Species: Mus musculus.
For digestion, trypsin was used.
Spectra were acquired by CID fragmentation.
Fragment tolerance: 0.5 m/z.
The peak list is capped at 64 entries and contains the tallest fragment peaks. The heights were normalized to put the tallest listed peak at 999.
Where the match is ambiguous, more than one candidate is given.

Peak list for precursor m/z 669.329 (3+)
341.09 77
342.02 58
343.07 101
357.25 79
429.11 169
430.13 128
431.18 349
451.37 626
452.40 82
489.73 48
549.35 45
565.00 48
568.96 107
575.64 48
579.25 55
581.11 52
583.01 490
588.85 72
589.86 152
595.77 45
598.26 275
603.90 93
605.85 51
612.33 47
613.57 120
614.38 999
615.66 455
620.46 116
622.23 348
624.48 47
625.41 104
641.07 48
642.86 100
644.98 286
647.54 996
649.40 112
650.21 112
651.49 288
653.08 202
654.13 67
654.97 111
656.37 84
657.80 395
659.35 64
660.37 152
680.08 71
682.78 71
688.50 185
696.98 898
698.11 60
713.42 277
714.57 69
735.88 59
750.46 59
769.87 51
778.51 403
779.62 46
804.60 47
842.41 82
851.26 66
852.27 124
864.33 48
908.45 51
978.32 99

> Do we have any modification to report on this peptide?
Yes, it bears a TMTpro tag on the N-terminus, phosphorylation on S1 and a TMTpro tag on K10.

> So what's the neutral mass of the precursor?
The value is 2004.965 Da, the product of (m/z − 1.00728) and 3.

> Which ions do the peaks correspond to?
451.37 -> y1 | 452.40 -> y1 isotope | 489.73 -> b5 2+ | 583.01 -> b6 2+ | 598.26 -> b7-H3PO4 2+ | 614.38 -> y2 | 647.54 -> b7 2+ | 696.98 -> b8 2+ | 713.42 -> y3 | 714.57 -> y3 isotope | 750.46 -> b3 | 778.51 -> b9 2+ | 842.41 -> y4 | 864.33 -> b4 | 978.32 -> b5

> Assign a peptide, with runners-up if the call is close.
[TMTpro]-S[Phospho]FMNNWEVYK[TMTpro]
Probability correct: 0.99

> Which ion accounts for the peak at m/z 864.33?
m/z 864.33 is labelled b4, which refers to the first 4 residues (SFMN), charge 1+.

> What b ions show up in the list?
b3, b4, b5, b6, b7, b8 and b9.

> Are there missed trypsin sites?
It has none.

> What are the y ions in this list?
y1, y2, y3 and y4.